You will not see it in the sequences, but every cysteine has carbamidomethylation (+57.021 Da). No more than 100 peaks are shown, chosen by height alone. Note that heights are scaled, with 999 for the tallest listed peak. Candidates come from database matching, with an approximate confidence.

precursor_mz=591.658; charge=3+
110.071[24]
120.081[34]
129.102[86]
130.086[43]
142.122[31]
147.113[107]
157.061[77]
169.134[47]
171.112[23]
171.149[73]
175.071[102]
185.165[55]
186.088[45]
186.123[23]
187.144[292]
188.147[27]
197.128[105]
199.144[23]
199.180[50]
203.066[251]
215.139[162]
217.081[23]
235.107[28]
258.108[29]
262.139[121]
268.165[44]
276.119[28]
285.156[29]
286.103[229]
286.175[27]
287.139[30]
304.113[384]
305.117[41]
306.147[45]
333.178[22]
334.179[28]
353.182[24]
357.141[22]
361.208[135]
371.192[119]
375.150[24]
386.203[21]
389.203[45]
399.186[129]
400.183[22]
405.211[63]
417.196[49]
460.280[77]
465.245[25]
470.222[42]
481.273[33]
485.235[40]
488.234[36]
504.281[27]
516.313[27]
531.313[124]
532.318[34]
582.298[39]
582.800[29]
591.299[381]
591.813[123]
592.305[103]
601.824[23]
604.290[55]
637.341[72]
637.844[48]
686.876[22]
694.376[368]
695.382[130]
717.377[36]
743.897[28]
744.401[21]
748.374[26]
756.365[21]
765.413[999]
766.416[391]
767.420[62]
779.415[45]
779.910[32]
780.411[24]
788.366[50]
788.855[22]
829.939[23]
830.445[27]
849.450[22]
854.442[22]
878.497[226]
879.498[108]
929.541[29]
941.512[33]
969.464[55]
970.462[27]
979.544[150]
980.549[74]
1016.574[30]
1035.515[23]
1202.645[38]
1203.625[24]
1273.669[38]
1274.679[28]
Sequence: ITANVADASGDLKGAIQK via the M+1 peak
Confidence: highly likely
Modifications: none; Share of listed intensity explained: 18%; Cleavages seen: 10 of 17; Observed mass: 1771.952 Da (M+1 peak)
Peaks accounted for: y1-H2O (129.102), y1-NH3 (130.086), y1 (147.113), a2 (187.144), a2 isotope (188.147), b2-H2O (197.128), b2 (215.139), b3-H2O (268.165), b3 (286.175), b5-H2O (481.273), y5 (516.313), y12++ (601.824), y13++ (637.341), y13++ isotope (637.844), y14++ (686.876), y15++ (743.897), y15++ isotope (744.401), y16++ (779.415), y16++ isotope (779.910), y16++ 2nd isotope (780.411), y17++ (829.939), y17++ isotope (830.445), y9 (929.541), y10 (1016.574), y12 (1202.645), y13 (1273.669), y13 isotope (1274.679)
Probable co-eluting peptide: SDTIAYAVVDK/2 at m/z 591.31, with b2 (203.066), y2 (262.139), b3 (304.113), y3 (361.208), b4 (417.196), y4 (460.280), b5 (488.234), y5 (531.313), y6 (694.376), y7 (765.413), y8 (878.497), y9 (979.544)

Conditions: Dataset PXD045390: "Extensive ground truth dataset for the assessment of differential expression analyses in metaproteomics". Protein digestion was performed with trypsin. Setup: Orbitrap Exploris 480, HCD.